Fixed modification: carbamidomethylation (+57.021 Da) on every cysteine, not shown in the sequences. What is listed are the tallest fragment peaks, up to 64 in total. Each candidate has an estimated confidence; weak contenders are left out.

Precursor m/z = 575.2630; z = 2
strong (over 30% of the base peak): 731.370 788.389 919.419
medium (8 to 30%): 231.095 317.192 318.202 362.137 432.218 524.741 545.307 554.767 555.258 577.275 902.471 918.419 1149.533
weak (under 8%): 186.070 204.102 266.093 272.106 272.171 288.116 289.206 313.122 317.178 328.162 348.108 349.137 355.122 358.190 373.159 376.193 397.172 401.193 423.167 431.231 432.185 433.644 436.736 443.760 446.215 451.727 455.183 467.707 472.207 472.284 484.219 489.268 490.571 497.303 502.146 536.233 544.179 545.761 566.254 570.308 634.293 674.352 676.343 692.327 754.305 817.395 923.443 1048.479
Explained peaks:
- b2, 231.095
- y3, 317.192
- b3, 362.137
- y4, 432.218
- y10++, 524.741
- y5, 545.307
- precursor-H2O++, 566.254
- y6, 674.352
- y7, 731.370
- y8, 788.389
- y9, 919.419
- y10, 1048.479
Sequence: TEMGGELDAAR
How sure: 99%
Alternative assignments: none
PTMs: none; Elemental formula: C45H76N14O19S; From protein: Heat-inducible transcription repressor HrcA (hrcA, B8GXP3); Protein positions: 209-219; Neutral mass: 1148.511 Da; Stretches of unproven order: A9-R11

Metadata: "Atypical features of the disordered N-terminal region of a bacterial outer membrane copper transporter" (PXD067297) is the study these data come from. Taxon: Caulobacter vibrioides NA1000. Sample conditions: strain: NA1000; medium: PYE. Peptides were generated by digestion with trypsin. Acquired on timsTOF Pro.